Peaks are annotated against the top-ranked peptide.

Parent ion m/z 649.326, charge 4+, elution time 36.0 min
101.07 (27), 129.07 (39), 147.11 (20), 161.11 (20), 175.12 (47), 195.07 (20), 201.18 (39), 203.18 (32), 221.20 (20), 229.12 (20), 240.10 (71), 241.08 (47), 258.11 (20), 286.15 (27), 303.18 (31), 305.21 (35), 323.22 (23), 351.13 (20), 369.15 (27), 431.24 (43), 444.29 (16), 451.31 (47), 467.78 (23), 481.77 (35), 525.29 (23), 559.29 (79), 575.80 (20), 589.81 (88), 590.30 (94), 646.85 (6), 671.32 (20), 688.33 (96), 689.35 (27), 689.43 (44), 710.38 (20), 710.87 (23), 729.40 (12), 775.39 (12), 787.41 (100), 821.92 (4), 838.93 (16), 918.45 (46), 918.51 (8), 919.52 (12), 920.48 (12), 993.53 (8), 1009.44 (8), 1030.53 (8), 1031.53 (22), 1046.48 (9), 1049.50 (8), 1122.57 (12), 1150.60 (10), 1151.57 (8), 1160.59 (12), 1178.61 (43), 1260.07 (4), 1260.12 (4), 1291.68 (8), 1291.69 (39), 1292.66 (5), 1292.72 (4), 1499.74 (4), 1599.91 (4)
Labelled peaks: {"Q immonium": 101.07, "y1": 175.12, "LD internal": 229.12, "y2-NH3": 286.15, "y2": 303.18, "y3": 431.24, "b6++": 481.77, "b7++": 525.29, "y4": 559.29, "b8++": 589.81, "y5-NH3": 671.32, "y5": 688.33, "b3": 689.43, "b10++": 710.38, "y6": 787.41, "b12++": 838.93, "y7": 918.45, "b7-H2O": 1031.53, "a8": 1150.60, "b8-H2O": 1160.59, "b8": 1178.61, "b9": 1291.68}
Ranking:
1. (itraq8)-RLDGESSELQEQMVEQQQR	very strong
Monoisotopic mass: 2593.2709 Da
Cleavages seen: 13 of 18
Species: Homo sapiens
Residues the ladder does not order: R1-D3, G4-S6, E11-Q12

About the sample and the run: The analysed material came from Homo sapiens. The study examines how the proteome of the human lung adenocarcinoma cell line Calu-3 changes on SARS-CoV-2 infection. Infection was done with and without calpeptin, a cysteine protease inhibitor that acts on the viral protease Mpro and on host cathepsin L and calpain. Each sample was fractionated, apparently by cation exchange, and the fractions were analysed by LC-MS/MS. Sample details: strain: Calu-3; material: cells. The digestion used trypsin. The measurements were made on TripleTOF 5600.